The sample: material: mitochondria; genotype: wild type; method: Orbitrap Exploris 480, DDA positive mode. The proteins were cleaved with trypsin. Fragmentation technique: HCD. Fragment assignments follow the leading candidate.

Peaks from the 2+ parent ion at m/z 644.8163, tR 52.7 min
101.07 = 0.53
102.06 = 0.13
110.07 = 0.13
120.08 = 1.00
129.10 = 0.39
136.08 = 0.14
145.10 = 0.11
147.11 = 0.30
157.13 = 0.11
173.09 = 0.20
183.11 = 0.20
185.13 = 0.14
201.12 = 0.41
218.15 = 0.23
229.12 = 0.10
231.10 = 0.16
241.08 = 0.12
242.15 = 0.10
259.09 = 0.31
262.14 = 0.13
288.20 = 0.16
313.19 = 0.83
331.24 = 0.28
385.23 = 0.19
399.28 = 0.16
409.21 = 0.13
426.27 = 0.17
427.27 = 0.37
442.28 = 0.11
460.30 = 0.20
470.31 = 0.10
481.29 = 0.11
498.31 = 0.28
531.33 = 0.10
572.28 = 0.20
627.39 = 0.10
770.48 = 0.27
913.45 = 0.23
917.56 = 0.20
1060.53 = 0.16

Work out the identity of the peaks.
y1 +K 147.11 | y2 +D 262.14 | y3 +F 409.21 | y4 +Y 572.28 | y8 913.45 | y9 +F 1060.53 | b2 +EV 229.12 | y1-H2O 129.10 | a1 102.06 | a2 201.12 | imm. F 120.08 | imm. Y 136.08

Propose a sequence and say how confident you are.
EVFGGNIYFDK
Probability: 0.99

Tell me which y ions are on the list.
y1, y2, y3, y4, y8 and y9.

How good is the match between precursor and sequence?
Against the calculated m/z of 644.8141, the error is +3.5 ppm.